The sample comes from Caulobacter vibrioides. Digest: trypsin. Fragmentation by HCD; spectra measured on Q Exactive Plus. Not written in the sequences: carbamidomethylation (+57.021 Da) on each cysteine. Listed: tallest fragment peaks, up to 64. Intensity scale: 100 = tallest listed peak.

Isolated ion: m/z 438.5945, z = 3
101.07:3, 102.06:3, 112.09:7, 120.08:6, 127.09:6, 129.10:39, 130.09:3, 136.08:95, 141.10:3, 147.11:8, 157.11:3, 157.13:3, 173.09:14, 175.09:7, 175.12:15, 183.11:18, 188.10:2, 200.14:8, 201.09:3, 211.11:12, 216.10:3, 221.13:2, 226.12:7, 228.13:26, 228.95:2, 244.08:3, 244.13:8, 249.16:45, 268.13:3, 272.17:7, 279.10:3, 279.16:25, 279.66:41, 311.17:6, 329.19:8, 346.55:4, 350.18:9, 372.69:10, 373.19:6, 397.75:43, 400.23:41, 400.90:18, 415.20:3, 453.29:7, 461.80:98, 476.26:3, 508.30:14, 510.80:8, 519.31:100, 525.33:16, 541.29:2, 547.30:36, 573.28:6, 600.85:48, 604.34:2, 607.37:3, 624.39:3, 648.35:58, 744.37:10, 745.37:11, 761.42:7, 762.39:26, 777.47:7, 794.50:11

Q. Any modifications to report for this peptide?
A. No modification to report.

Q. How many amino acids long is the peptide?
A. Residues: 11.

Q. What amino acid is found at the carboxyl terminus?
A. Arginine, i.e. R.

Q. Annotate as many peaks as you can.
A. 175.12 y1 +R, 272.17 y2 +P, 525.33 y4 +PR, 794.50 y7 +GLV, 397.75 y7^2+, 461.80 y8^2+ +K, 519.31 y9^2+ +D, 346.55 y9^3+, 600.85 y10^2+ +Y, 400.90 y10^3+, 157.11 y1-18, 508.30 y4-17, 607.37 y5-17, 777.47 y7-17, 453.29 y8-17^2+, 510.80 y9-17^2+, 249.16 a2, 244.13 int(DK), 279.10 int(YD), 112.09 imm. R-17, 136.08 imm. Y

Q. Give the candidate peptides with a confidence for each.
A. LYDKGLVPRPR (prob. 99%)